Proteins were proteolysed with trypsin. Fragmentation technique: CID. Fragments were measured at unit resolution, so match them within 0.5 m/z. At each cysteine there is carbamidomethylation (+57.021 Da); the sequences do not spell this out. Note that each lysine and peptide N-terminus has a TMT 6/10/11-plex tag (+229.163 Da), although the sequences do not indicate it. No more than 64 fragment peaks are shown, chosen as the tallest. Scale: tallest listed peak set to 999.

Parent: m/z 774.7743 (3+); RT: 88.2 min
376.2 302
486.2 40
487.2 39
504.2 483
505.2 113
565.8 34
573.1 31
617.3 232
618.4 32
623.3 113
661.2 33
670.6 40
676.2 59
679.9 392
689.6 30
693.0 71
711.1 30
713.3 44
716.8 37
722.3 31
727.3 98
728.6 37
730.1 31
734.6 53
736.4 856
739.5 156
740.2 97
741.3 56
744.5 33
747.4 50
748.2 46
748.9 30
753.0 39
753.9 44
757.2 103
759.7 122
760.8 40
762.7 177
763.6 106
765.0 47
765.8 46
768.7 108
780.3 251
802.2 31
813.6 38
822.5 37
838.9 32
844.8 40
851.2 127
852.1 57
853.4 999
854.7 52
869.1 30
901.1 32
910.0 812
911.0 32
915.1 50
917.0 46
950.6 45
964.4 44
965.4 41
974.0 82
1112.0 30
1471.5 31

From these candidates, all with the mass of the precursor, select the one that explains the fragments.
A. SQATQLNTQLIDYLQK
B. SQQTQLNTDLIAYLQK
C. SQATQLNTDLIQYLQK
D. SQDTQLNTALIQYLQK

Answer: B
The b and y ion matches total 7 for A, 11 for B, 6 for C and 6 for D.

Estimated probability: 0.99
Peak assignments: {"376.2": "y1", "486.2": "y2-H2O", "504.2": "y2", "505.2": "y2 isotope", "565.8": "b8^2+", "573.1": "b3", "617.3": "y3", "618.4": "y3 isotope", "623.3": "b9^2+", "679.9": "b10^2+", "727.3": "b11-H2O^2+", "736.4": "b11^2+", "762.7": "b12-H2O^2+", "768.7": "p-H2O^3+", "780.3": "y4", "802.2": "b5", "851.2": "y5", "852.1": "y5 isotope", "853.4": "b13^2+", "910.0": "b14^2+", "964.4": "y6", "974.0": "b15^2+", "1471.5": "b11"}